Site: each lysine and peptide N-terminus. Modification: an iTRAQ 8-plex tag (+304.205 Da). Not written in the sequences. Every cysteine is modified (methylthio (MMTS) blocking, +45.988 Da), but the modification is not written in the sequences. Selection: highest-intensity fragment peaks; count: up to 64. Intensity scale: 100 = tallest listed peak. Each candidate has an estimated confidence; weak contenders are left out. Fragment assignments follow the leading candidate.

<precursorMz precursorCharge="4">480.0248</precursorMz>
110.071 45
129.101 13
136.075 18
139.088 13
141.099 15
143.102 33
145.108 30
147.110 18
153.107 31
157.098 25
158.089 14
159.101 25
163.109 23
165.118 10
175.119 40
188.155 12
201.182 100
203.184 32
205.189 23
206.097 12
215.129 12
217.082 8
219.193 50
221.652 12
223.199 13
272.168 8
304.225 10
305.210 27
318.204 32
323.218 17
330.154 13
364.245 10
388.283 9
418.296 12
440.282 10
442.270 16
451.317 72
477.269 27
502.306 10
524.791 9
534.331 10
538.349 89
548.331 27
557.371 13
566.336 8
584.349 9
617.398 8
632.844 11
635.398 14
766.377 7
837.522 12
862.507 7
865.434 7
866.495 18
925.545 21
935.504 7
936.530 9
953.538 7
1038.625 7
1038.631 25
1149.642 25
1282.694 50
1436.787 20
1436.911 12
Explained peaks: 451.317 is y1, 538.349 is y2, 635.398 is y3, 318.204 is y3²⁺, 418.296 is b1, 866.495 is b4, 953.538 is b5, 477.269 is b5²⁺, 1282.694 is b8, 617.398 is y3-H2O, 557.371 is b2-NH3, 1149.642 is b7-H2O, 632.844 is b8-H2O²⁺, 136.075 is imm. Y, 305.210 is tag ion
Possible sequences: {"IRYESLTDPSK": "90%"}
Modified residues: only the fixed ones
Chemical formula: C71[13C]14H141N21[15N]2O26
Bond coverage: 6 of 10
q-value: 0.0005

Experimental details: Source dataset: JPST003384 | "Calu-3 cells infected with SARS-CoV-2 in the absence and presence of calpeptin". Taxon: Homo sapiens. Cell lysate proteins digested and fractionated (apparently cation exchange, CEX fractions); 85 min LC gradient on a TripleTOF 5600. Sample conditions: strain: Calu-3; material: cells. Protein cleavage by trypsin. For these measurements the instrument was TripleTOF 5600.